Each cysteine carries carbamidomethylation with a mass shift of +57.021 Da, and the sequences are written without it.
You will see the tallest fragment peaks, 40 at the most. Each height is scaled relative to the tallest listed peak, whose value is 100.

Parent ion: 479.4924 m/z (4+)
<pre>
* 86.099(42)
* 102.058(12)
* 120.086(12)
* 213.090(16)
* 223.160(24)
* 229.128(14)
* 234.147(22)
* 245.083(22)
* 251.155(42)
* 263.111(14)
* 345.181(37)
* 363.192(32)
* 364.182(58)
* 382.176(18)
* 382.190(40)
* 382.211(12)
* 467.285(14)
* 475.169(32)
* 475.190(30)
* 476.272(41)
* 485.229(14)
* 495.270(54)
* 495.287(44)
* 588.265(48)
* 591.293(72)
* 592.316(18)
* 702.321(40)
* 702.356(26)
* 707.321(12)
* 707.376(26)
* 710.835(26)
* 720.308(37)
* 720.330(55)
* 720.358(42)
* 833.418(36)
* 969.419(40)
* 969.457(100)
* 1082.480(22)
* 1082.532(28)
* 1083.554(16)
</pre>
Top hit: HLMLPDFDLLEDIESK
Reliability: fairly confident
Alternatives: -
Modifications: none | Formula: C86H135N19O28S | Theoretical neutral mass: 1913.9445 Da | Matched intensity: 61% | Bond coverage: 10 of 15 | Organism: Homo sapiens | Neutral mass: 1913.940 Da
Fragment assignments:
ion	m/z
b8	969.457
y5	591.293
b3-H2O	364.182
y6	720.330
b4	495.270
internal PDFDL	588.265
b12++	720.358
b2	251.155
y4	476.272
b3	382.190
y6-H2O	702.321
y3-H2O	345.181
y7	833.418
y3	363.192
b9	1082.532
y12++	710.835
y2	234.147
b8++	485.229

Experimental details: Source organism: Homo sapiens. Sample conditions: strain: 201B7 induced pluripotent stem cell line (passage 32); material: cell lysate tryptic digest. Proteolysis was carried out with trypsin. Data were collected on TripleTOF 5600.